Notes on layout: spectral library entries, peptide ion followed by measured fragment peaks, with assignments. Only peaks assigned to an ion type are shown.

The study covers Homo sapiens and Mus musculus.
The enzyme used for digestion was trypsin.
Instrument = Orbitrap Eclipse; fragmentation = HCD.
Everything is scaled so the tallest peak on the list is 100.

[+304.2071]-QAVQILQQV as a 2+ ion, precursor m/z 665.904
moz: 214.155 | abundance: 2 | annotation: int QI-CO; moz: 228.134 | abundance: 26 | annotation: y2-H2O; moz: 229.118 | abundance: 18 | annotation: y2-NH3; moz: 242.150 | abundance: 8 | annotation: int QI; moz: 246.145 | abundance: 5 | annotation: y2; moz: 257.124 | abundance: 4 | annotation: int QQ
moz: 305.215 | abundance: 9 | annotation: tag ion; moz: 356.193 | abundance: 11 | annotation: y3-H2O; moz: 357.177 | abundance: 3 | annotation: y3-NH3; moz: 405.278 | abundance: 7 | annotation: a1; moz: 433.273 | abundance: 25 | annotation: b1; moz: 476.315 | abundance: 5 | annotation: a2
moz: 504.310 | abundance: 55 | annotation: b2; moz: 575.383 | abundance: 8 | annotation: a3; moz: 603.379 | abundance: 59 | annotation: b3; moz: 703.442 | abundance: 9 | annotation: a4; moz: 731.437 | abundance: 100 | annotation: b4; moz: 816.526 | abundance: 5 | annotation: a5
moz: 844.520 | abundance: 30 | annotation: b5; moz: 957.604 | abundance: 8 | annotation: b6
Estimated confidence: very high

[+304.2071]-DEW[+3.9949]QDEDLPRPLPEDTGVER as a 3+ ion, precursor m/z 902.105
moz: 158.092 | abundance: 7 | annotation: y1-NH3; moz: 175.119 | abundance: 44 | annotation: y1; moz: 227.102 | abundance: 7 | annotation: int PE; moz: 245.077 | abundance: 6 | annotation: int DE; moz: 254.161 | abundance: 7 | annotation: int PR; moz: 287.135 | abundance: 8 | annotation: y2-NH3
moz: 305.214 | abundance: 5 | annotation: tag ion; moz: 342.130 | abundance: 10 | annotation: int PED; moz: 420.242 | abundance: 15 | annotation: b1; moz: 460.252 | abundance: 6 | annotation: y4; moz: 549.284 | abundance: 7 | annotation: b2; moz: 561.299 | abundance: 100 | annotation: y5
moz: 676.326 | abundance: 14 | annotation: y6; moz: 683.360 | abundance: 10 | annotation: y12 2+; moz: 739.356 | abundance: 6 | annotation: b3; moz: 739.901 | abundance: 49 | annotation: y13 2+; moz: 861.936 | abundance: 13 | annotation: y15 2+; moz: 982.443 | abundance: 8 | annotation: b5
moz: 1015.504 | abundance: 5 | annotation: y9; moz: 1069.998 | abundance: 5 | annotation: y18-NH3 2+; moz: 1111.485 | abundance: 5 | annotation: b6; moz: 1112.557 | abundance: 45 | annotation: y10; moz: 1143.034 | abundance: 10 | annotation: y19 2+; moz: 1226.511 | abundance: 15 | annotation: b7
moz: 1348.685 | abundance: 12 | annotation: y12-NH3
Estimated confidence: high

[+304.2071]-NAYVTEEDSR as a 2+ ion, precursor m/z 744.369
moz: 136.076 | abundance: 6 | annotation: immonium Y; moz: 158.092 | abundance: 9 | annotation: y1-NH3; moz: 175.119 | abundance: 17 | annotation: y1; moz: 203.102 | abundance: 3 | annotation: int TE-CO; moz: 231.097 | abundance: 3 | annotation: int TE; moz: 235.108 | abundance: 2 | annotation: int AY
moz: 244.140 | abundance: 4 | annotation: y2-H2O; moz: 245.124 | abundance: 8 | annotation: y2-NH3; moz: 262.151 | abundance: 100 | annotation: y2; moz: 305.214 | abundance: 7 | annotation: tag ion; moz: 360.153 | abundance: 2 | annotation: y3-NH3; moz: 377.178 | abundance: 7 | annotation: y3
moz: 391.262 | abundance: 2 | annotation: a1; moz: 419.257 | abundance: 12 | annotation: b1; moz: 462.299 | abundance: 4 | annotation: a2; moz: 475.167 | abundance: 2 | annotation: int TEED; moz: 490.294 | abundance: 15 | annotation: b2; moz: 506.220 | abundance: 9 | annotation: y4
moz: 625.362 | abundance: 7 | annotation: a3; moz: 635.263 | abundance: 3 | annotation: y5; moz: 653.357 | abundance: 22 | annotation: b3; moz: 736.310 | abundance: 6 | annotation: y6; moz: 752.425 | abundance: 10 | annotation: b4; moz: 835.376 | abundance: 4 | annotation: y7
moz: 835.460 | abundance: 2 | annotation: b5-H2O; moz: 853.471 | abundance: 3 | annotation: b5; moz: 982.515 | abundance: 2 | annotation: b6; moz: 998.440 | abundance: 5 | annotation: y8; moz: 1069.478 | abundance: 7 | annotation: y9; moz: 1226.587 | abundance: 4 | annotation: b8
Estimated confidence: very high

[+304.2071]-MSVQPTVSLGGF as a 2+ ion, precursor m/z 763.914
moz: 120.081 | abundance: 14 | annotation: immonium F; moz: 159.113 | abundance: 3 | annotation: int SV-CO; moz: 166.086 | abundance: 15 | annotation: y1; moz: 169.097 | abundance: 2 | annotation: int SV-H2O; moz: 171.113 | abundance: 10 | annotation: int LG; moz: 173.129 | abundance: 14 | annotation: int TV-CO
moz: 181.097 | abundance: 17 | annotation: int PT-H2O; moz: 183.113 | abundance: 3 | annotation: int TV-H2O; moz: 187.108 | abundance: 3 | annotation: int SV; moz: 199.108 | abundance: 9 | annotation: int PT; moz: 201.124 | abundance: 5 | annotation: int TV; moz: 223.108 | abundance: 6 | annotation: y2
moz: 228.134 | abundance: 3 | annotation: int VQ; moz: 258.145 | abundance: 2 | annotation: int SLG; moz: 280.130 | abundance: 5 | annotation: y3; moz: 280.166 | abundance: 4 | annotation: int PTV-H2O; moz: 298.177 | abundance: 2 | annotation: int PTV; moz: 305.215 | abundance: 9 | annotation: tag ion
moz: 385.209 | abundance: 4 | annotation: int PTVS; moz: 408.261 | abundance: 4 | annotation: a1; moz: 436.255 | abundance: 18 | annotation: b1; moz: 505.277 | abundance: 10 | annotation: b2-H2O; moz: 523.287 | abundance: 38 | annotation: b2; moz: 594.361 | abundance: 13 | annotation: a3
moz: 604.345 | abundance: 11 | annotation: b3-H2O; moz: 622.356 | abundance: 53 | annotation: b3; moz: 722.419 | abundance: 15 | annotation: a4; moz: 750.414 | abundance: 100 | annotation: b4; moz: 920.520 | abundance: 2 | annotation: a6; moz: 930.503 | abundance: 10 | annotation: b6-H2O
moz: 948.513 | abundance: 7 | annotation: b6; moz: 1047.580 | abundance: 2 | annotation: b7; moz: 1116.603 | abundance: 3 | annotation: b8-H2O
Estimated confidence: very high

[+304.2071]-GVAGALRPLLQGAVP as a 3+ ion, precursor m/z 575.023
moz: 183.149 | abundance: 4 | annotation: int PL-CO; moz: 186.087 | abundance: 3 | annotation: int QG; moz: 211.144 | abundance: 3 | annotation: int PL; moz: 215.139 | abundance: 5 | annotation: y2; moz: 305.214 | abundance: 5 | annotation: tag ion; moz: 362.236 | abundance: 6 | annotation: b1
moz: 433.309 | abundance: 3 | annotation: a2; moz: 461.304 | abundance: 11 | annotation: b2; moz: 465.296 | abundance: 10 | annotation: b7 2+; moz: 505.309 | abundance: 4 | annotation: b8-NH3 2+; moz: 532.342 | abundance: 5 | annotation: b3; moz: 570.364 | abundance: 34 | annotation: b9 2+
moz: 589.363 | abundance: 6 | annotation: b4; moz: 626.906 | abundance: 47 | annotation: b10 2+; moz: 660.400 | abundance: 8 | annotation: b5; moz: 690.935 | abundance: 20 | annotation: b11 2+; moz: 710.933 | abundance: 3 | annotation: b12-NH3 2+; moz: 719.446 | abundance: 100 | annotation: b12 2+
moz: 754.964 | abundance: 51 | annotation: b13 2+; moz: 773.482 | abundance: 3 | annotation: b6; moz: 804.499 | abundance: 2 | annotation: b14 2+; moz: 912.557 | abundance: 9 | annotation: b7-NH3; moz: 1122.694 | abundance: 3 | annotation: b9-NH3; moz: 1480.926 | abundance: 5 | annotation: a13
moz: 1508.921 | abundance: 3 | annotation: b13
Estimated confidence: very high

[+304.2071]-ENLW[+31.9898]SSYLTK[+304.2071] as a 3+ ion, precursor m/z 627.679
moz: 136.076 | abundance: 80 | annotation: immonium Y; moz: 215.139 | abundance: 3 | annotation: int LT; moz: 305.215 | abundance: 16 | annotation: tag ion; moz: 406.262 | abundance: 5 | annotation: a1; moz: 434.257 | abundance: 28 | annotation: b1; moz: 451.320 | abundance: 65 | annotation: y1
moz: 520.306 | abundance: 6 | annotation: a2; moz: 534.358 | abundance: 4 | annotation: y2-H2O; moz: 548.301 | abundance: 72 | annotation: b2; moz: 552.368 | abundance: 100 | annotation: y2; moz: 633.390 | abundance: 21 | annotation: a3; moz: 647.442 | abundance: 6 | annotation: y3-H2O
moz: 661.385 | abundance: 64 | annotation: b3; moz: 665.452 | abundance: 38 | annotation: y3; moz: 828.515 | abundance: 6 | annotation: y4; moz: 851.458 | abundance: 6 | annotation: a4; moz: 879.453 | abundance: 26 | annotation: b4; moz: 915.547 | abundance: 3 | annotation: y5
moz: 938.491 | abundance: 5 | annotation: a5; moz: 948.474 | abundance: 9 | annotation: b5-H2O; moz: 966.485 | abundance: 13 | annotation: b5; moz: 1025.522 | abundance: 8 | annotation: a6; moz: 1035.506 | abundance: 44 | annotation: b6-H2O; moz: 1053.517 | abundance: 26 | annotation: b6
moz: 1188.584 | abundance: 5 | annotation: a7; moz: 1198.568 | abundance: 4 | annotation: b7-H2O; moz: 1216.579 | abundance: 4 | annotation: b7
Estimated confidence: high